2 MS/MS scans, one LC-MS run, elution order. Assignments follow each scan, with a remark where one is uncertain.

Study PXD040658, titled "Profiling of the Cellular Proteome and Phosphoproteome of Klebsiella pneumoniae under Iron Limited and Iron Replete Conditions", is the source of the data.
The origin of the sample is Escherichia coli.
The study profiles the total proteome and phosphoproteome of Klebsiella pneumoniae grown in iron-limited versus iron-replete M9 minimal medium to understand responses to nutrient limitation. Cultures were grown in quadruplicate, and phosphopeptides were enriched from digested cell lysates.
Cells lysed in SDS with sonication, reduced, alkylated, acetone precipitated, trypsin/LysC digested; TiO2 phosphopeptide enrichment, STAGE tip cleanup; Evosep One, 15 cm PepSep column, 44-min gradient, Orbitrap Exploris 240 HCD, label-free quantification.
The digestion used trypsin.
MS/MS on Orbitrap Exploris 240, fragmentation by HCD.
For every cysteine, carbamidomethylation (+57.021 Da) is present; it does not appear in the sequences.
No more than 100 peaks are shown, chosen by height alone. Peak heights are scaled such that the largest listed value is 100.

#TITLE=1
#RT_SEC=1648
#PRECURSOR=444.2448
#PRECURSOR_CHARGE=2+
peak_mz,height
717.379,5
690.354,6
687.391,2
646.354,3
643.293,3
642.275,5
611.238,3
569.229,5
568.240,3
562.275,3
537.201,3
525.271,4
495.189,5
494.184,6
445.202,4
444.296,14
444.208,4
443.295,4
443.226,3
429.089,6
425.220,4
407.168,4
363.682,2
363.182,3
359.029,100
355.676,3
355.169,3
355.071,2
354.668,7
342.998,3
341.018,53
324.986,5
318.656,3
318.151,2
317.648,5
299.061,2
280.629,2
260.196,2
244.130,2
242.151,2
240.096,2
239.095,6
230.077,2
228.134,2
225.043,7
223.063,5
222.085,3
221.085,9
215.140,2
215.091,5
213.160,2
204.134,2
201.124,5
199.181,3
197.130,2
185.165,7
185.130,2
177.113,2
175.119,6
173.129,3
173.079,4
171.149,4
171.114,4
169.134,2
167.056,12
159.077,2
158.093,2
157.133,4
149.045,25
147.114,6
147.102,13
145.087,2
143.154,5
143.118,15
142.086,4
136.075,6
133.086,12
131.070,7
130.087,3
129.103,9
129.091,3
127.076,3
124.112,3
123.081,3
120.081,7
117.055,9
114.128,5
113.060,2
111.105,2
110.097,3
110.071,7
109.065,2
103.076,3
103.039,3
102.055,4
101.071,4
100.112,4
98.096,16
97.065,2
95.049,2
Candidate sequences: none found

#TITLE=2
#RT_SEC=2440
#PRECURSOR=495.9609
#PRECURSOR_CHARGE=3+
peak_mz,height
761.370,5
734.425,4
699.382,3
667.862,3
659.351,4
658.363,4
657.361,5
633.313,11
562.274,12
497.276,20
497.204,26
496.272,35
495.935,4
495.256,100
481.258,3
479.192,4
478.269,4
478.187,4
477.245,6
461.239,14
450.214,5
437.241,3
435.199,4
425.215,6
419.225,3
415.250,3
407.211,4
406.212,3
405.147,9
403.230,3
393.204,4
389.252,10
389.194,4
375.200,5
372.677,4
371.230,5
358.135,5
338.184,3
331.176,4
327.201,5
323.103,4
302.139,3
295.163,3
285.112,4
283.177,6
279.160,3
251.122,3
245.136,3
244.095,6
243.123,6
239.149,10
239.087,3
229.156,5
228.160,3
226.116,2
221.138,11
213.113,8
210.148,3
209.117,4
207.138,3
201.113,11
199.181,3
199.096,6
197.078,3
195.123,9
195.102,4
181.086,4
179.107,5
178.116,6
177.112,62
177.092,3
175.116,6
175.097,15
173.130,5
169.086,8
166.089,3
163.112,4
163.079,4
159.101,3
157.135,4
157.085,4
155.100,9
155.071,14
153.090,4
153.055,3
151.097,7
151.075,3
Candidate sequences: unknown